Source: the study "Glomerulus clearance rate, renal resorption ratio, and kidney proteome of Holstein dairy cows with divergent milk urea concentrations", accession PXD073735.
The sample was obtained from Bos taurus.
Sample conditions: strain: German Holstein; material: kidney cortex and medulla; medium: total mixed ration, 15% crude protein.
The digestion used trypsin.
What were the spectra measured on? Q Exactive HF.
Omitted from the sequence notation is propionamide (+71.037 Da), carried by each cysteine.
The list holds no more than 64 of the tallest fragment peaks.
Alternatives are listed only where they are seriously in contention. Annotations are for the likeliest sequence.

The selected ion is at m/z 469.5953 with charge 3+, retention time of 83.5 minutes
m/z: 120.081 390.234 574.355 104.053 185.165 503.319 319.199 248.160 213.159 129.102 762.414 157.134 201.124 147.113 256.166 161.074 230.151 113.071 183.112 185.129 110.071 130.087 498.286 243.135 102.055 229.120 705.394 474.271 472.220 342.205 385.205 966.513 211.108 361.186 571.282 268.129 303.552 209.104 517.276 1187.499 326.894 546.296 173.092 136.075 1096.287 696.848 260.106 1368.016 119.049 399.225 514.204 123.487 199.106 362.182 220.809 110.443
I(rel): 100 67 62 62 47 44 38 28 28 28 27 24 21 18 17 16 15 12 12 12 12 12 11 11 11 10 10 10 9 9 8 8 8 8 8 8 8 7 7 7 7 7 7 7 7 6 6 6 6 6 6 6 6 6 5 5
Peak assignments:
147.11,y(1) +K
248.16,y(2) +T
319.20,y(3) +A
390.23,y(4) +A
503.32,y(5) +I
574.36,y(6) +A
705.39,y(7) +M
762.41,y(8) +G
966.51,y(10) +GF
213.16,b(2) +VL
342.21,b(3) +E
498.29,b(5) +VG
129.10,y(1)-H2O
130.09,y(1)-NH3
230.15,y(2)-H2O
185.17,a(2)
157.13,int. AI-CO
173.09,int. AT
185.13,int. AI
243.14,int. LE
256.17,int. AIA
260.11,int. GMA
361.19,int. VGFG
399.23,int. LEVG
102.06,Imm-E
104.05,Imm-M
120.08,Imm-F
Peptide call: VLEVGFGMAIAATK
Match confidence: secure, 99%
Next best: none found
Mods: none; Precursor mass error: +0.1 ppm; Backbone bonds with an ion: 12 of 13; Protein's organism: Bos taurus; Order taken from the database: V1-L2